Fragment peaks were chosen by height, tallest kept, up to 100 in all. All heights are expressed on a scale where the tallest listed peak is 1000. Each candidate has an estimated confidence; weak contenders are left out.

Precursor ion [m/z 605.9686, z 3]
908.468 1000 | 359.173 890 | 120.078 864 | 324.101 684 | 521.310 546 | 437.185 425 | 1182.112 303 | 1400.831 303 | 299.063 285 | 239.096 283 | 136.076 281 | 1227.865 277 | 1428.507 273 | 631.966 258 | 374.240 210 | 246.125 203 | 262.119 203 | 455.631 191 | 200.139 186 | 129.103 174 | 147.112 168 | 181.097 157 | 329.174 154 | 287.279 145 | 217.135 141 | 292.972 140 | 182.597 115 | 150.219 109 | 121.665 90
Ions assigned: 147.112 is y1 | 374.240 is y3 | 521.310 is y4 | 908.468 is y7 | 324.101 is b2 | 437.185 is b3 | 129.103 is y1-H2O | 262.119 is int FN | 359.173 is int PFN | 120.078 is imm. F | 136.076 is imm. Y
Best candidate: YC[+57.0215]LPFNINC[+57.0215]LFNIK (confidence 90%)
Modifications: carbamidomethylation on C2 and carbamidomethylation on C9 | Calculated mass: 1814.8848 Da | Intensity explained: 60% | Bonds covered: 6 of 13 | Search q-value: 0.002 | Protein's organism: Plasmodium falciparum | Observed mass: 1814.884 Da | Stretches of unproven order: Y1-C2, P4-I7, N8-L10, N12-I13

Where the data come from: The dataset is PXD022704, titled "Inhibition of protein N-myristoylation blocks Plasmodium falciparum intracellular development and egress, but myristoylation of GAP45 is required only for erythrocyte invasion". Species sampled: Plasmodium falciparum 3D7. Saponin-lysed parasites; YnMyr-labelled proteins clicked to AzTB biotin, neutravidin-enriched, reduced, alkylated, on-bead trypsin digested, StageTip desalted; nanoLC C18 50 cm, Q Exactive DDA HCD, label-free quantification. Recorded for this sample: strain: 3D7; material: schizont-stage parasites (saponin-lysed infected erythrocytes); treatment: vehicle (DMSO); time: 11 hours labelling, 34 to 45 hours post-invasion; medium: RPMI 1640 with Albumax II; extract: YnMyr-labelled proteins, neutravidin enriched. The protease used was trypsin. For these measurements the instrument was Q Exactive.